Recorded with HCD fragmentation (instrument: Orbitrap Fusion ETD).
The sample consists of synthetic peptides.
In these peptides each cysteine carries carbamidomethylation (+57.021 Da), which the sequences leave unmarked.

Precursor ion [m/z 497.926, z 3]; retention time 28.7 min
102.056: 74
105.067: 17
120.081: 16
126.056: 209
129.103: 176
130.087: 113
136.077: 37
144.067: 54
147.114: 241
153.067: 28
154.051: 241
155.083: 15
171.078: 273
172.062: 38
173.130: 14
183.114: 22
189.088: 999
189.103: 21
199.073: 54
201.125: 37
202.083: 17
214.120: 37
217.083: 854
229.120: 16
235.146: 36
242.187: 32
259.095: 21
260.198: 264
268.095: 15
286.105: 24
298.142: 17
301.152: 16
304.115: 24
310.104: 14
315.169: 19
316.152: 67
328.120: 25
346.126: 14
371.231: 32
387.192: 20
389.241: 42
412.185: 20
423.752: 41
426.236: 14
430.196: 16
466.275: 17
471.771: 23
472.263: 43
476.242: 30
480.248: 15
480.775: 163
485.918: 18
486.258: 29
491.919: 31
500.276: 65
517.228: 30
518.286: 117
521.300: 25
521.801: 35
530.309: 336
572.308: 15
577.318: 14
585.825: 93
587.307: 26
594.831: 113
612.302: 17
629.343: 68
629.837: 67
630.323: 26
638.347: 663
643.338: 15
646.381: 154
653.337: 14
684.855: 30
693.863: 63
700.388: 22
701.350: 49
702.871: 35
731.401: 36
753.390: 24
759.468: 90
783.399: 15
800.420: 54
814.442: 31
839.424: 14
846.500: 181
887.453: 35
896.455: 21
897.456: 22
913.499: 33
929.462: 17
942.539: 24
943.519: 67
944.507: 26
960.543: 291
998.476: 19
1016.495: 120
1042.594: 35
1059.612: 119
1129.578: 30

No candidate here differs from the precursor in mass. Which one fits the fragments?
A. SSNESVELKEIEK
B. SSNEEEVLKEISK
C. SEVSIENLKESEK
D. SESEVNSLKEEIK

D fits best. Matched b and y ions by option: 6 for A, 4 for B, 6 for C and 17 for D.

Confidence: almost certain, 99%
Peak annotations: immonium E (102.06), y(1)-H2O (129.10), y(1)-NH3 (130.09), y(1) (147.11), internal SL-CO (173.13), internal SL-H2O (183.11), a(2) (189.09), b(2)-H2O (199.07), internal SL (201.13), internal NS (202.08), internal VN (214.12), b(2) (217.08), internal EV (229.12), y(2)-H2O (242.19), internal EE (259.10), y(2) (260.20), b(3)-H2O (286.11), internal SEV-H2O (298.14), internal VNS (301.15), b(3) (304.12), internal NSL (315.17), internal SEV (316.15), internal ESE-H2O (328.12), internal ESE (346.13), y(3)-H2O (371.23), internal KEE (387.19), y(3) (389.24), y(7)++ (423.75), internal SEVN (430.20), y(8)-H2O++ (471.77), y(8)-NH3++ (472.26), y(8)++ (480.78), precursor-H2O+++ (491.92), y(4)-H2O (500.28), y(4) (518.29), y(9)-H2O++ (521.30), y(9)-NH3++ (521.80), y(9)++ (530.31), y(10)-H2O++ (585.83), y(10)++ (594.83), y(11)-NH3++ (629.84), y(11)++ (638.35), y(5) (646.38), y(12)-H2O++ (693.86), y(12)++ (702.87), y(6) (759.47), y(7) (846.50), y(8)-H2O (942.54), y(8)-NH3 (943.52), y(8)-NH3 13C (944.51), y(8) (960.54), y(9)-NH3 (1042.59), y(9) (1059.61)